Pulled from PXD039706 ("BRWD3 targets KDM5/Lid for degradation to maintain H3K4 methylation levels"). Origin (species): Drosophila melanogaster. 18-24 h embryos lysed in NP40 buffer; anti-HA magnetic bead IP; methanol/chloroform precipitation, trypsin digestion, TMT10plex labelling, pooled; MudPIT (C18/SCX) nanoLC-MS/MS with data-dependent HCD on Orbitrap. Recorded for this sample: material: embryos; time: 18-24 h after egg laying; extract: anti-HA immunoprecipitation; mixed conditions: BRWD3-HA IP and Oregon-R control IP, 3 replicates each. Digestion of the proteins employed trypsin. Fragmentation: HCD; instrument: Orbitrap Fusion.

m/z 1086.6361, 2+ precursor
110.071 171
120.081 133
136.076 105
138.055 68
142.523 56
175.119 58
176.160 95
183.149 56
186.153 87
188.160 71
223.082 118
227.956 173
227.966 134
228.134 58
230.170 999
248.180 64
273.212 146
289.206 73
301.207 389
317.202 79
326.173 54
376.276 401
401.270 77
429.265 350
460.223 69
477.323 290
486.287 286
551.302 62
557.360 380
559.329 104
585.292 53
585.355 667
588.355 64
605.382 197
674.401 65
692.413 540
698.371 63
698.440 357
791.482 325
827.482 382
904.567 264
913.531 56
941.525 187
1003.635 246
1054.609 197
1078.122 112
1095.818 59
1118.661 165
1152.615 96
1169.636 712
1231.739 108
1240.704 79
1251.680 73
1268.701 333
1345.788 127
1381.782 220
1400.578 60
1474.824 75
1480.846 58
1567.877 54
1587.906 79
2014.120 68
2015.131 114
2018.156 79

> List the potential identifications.
- (+229.16)-AQGVLENLDVLVSQTK(+229.16), probability 0.99

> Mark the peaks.
228.134 NL internal
230.170 cleaved tag
273.212 a1
301.207 b1
376.276 y1
401.270 a2
429.265 b2
477.323 y2
486.287 b3
557.360 a4
585.355 b4
588.355 y3-NH3
605.382 y3
674.401 y4-H2O
692.413 y4
698.440 b5
791.482 y5
827.482 b6
904.567 y6
913.531 a7
941.525 b7
1003.635 y7
1054.609 b8
1078.122 precursor-NH3++
1118.661 y8
1152.615 b9-NH3
1169.636 b9
1231.739 y9
1240.704 a10
1251.680 b10-NH3
1268.701 b10
1345.788 y10
1381.782 b11
1474.824 y11
1480.846 b12
1567.877 b13
1587.906 y12

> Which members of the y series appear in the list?
y1, y2, y3, y4, y5, y6, y7, y8, y9, y10, y11 and y12.

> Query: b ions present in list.
b1, b2, b3, b4, b5, b6, b7, b8, b9, b10, b11, b12 and b13.

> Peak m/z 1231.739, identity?
That's y9 at m/z 1231.739, in other words the last 9 residues (LDVLVSQTK), charge 1+.

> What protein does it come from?
Signal recognition particle subunit SRP68 (Srp68, Q9VSS2), residues 243 to 258.